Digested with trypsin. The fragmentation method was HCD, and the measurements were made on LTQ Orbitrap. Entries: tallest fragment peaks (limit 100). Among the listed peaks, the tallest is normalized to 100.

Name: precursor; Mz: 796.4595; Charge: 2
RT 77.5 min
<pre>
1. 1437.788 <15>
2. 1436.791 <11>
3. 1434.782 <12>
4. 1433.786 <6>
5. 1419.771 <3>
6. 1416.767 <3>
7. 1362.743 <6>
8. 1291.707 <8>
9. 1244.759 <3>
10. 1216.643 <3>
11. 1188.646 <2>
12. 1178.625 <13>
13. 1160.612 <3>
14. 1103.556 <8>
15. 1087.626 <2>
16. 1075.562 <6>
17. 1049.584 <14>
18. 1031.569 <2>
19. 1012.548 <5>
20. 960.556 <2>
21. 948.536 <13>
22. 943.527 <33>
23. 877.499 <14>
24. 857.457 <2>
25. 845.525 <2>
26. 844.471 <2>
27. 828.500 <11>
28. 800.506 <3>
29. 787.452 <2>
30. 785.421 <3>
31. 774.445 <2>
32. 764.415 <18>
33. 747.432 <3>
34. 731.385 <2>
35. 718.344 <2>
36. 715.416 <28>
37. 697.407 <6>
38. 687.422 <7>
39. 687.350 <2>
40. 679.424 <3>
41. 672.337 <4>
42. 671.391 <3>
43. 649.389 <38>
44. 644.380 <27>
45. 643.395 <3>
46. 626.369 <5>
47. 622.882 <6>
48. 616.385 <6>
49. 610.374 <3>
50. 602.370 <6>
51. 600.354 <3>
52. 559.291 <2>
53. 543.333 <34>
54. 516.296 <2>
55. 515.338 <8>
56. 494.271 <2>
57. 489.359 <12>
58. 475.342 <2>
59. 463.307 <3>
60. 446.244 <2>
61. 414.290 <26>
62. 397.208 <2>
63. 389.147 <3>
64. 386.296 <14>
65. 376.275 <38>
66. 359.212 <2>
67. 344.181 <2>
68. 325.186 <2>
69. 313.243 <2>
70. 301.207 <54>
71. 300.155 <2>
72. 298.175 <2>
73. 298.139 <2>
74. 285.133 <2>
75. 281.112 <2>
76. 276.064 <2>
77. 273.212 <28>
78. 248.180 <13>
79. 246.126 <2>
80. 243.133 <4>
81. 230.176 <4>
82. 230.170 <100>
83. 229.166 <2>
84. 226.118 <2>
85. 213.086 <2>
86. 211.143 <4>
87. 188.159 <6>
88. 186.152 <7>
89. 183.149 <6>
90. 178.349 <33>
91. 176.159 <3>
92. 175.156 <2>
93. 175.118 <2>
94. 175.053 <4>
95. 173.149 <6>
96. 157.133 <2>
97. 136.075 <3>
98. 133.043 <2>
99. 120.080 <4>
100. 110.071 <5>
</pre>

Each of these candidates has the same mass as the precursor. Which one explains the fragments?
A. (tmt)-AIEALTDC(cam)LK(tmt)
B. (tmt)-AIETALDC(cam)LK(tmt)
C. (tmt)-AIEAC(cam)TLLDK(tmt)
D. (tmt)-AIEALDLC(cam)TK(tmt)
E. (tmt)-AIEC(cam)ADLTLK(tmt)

The answer is B, (tmt)-AIETALDC(cam)LK(tmt). The b and y ion matches total 14 for A, 18 for B, 8 for C, 8 for D and 10 for E.

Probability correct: 99%
Fragment matches:
133.04	imm. C(cam)
230.17	intact tag
243.13	int IE
273.21	a1
276.06	int DC(cam)
300.16	int ALD
301.21	b1
344.18	int IET
376.28	y1
386.30	a2
389.15	int LDC(cam)
414.29	b2
489.36	y2
515.34	a3
543.33	b3
616.39	a4
626.37	b4-H2O
644.38	b4
649.39	y3
687.42	a5
697.41	b5-H2O
715.42	b5
764.42	y4
787.45	parent-H2O 2+
800.51	a6
828.50	b6
877.50	y5
943.53	b7
948.54	y6
1031.57	y7-H2O
1049.58	y7
1075.56	a8
1103.56	b8
1160.61	y8-H2O
1178.63	y8
1188.65	a9
1216.64	b9
1291.71	y9